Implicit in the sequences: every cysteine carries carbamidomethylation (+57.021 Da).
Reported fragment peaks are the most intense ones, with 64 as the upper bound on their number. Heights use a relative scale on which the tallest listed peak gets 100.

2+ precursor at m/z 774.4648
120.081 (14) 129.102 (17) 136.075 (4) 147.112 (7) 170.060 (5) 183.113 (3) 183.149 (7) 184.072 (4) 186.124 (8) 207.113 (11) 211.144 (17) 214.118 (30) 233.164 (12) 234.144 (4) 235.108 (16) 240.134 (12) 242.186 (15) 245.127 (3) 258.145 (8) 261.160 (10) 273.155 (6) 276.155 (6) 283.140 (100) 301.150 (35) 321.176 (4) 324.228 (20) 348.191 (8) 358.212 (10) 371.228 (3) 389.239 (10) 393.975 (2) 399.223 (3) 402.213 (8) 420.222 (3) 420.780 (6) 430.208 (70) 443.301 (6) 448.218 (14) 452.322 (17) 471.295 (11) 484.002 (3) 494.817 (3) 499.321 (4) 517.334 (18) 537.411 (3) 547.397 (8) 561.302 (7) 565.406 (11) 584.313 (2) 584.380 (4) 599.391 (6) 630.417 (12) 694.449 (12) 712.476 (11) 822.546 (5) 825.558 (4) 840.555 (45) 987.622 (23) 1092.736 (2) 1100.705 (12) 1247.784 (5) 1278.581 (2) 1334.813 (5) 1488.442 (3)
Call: [Carbamyl]-GLSFLFPLLKLEK, near certain
Monoisotopic mass: 1546.9123 Da
Mass error: +1.8 ppm
Matched intensity: 86%
Bond coverage: 10 of 12
Measured neutral mass: 1546.915 Da
Residues the ladder does not order: G1-L2, P7-L8
Ions assigned:
147.112: y(1)+
276.155: y(2)+
389.239: y(3)+
517.334: y(4)+
630.417: y(5)+
840.555: y(7)+
420.780: y(7)++
987.622: y(8)+
1100.705: y(9)+
1247.784: y(10)+
1334.813: y(11)+
214.118: b(2)+
301.150: b(3)+
448.218: b(4)+
561.302: b(5)+
129.102: y(1)-H2O+
258.145: y(2)-H2O+
371.228: y(3)-H2O+
499.321: y(4)-H2O+
822.546: y(7)-H2O+
283.140: b(3)-H2O+
430.208: b(4)-H2O+
186.124: a(2)+
273.155: a(3)+
420.222: a(4)+
183.149: PL-CO internal
207.113: SF-CO internal
211.144: PL internal
233.164: FL-CO internal
235.108: SF internal
242.186: LK internal
245.127: FP internal
261.160: FL internal
324.228: PLL internal
348.191: LSF internal
358.212: LFP internal
452.322: PLLK internal
471.295: LFPL internal
565.406: PLLKL internal
694.449: PLLKLE internal
120.081: immonium F

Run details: Sample organism: Homo sapiens. The sample: clinical group: histologically normal; time: fetal; material: ovary; extract: basic reversed-phase peptide fractionation; method: basic reversed-phase fractionation, LTQ Orbitrap Elite; fraction: 05. The proteins underwent trypsin digestion. MS2 fragmentation method: HCD.